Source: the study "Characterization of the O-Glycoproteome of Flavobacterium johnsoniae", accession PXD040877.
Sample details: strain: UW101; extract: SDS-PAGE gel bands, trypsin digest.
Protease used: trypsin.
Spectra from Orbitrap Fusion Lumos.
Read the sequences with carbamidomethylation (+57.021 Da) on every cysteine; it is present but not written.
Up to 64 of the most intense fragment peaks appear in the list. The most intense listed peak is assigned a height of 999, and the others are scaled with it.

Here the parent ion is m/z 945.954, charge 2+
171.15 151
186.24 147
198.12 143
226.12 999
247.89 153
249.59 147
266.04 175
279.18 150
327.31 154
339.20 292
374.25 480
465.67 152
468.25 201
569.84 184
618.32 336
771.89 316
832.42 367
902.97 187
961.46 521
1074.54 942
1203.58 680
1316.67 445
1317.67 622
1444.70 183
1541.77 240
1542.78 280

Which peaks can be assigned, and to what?
| m/z | ion |
|---|---|
| 226.12 | int. PQ |
| 1074.54 | y9+ |
| 1203.58 | y10+ |
| 1317.67 | y11+ M+1 |
| 961.46 | y8+ |
| 374.25 | y3+ |
| 1316.67 | y11+ |
| 832.42 | y7+ |
| 618.32 | y5+ |
| 339.20 | int. PQL |
| 1542.78 | y13+ M+1 |
| 1541.77 | y13+ |
| 468.25 | int. PQLE |
| 198.12 | int. PQ-CO |

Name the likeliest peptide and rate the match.
ADYPQLELEVDEDKAR
Confidence: confident

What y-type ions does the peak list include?
y3, y5, y7, y8, y9, y10, y11 and y13.

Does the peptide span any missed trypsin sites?
Total missed: 1 (after K14).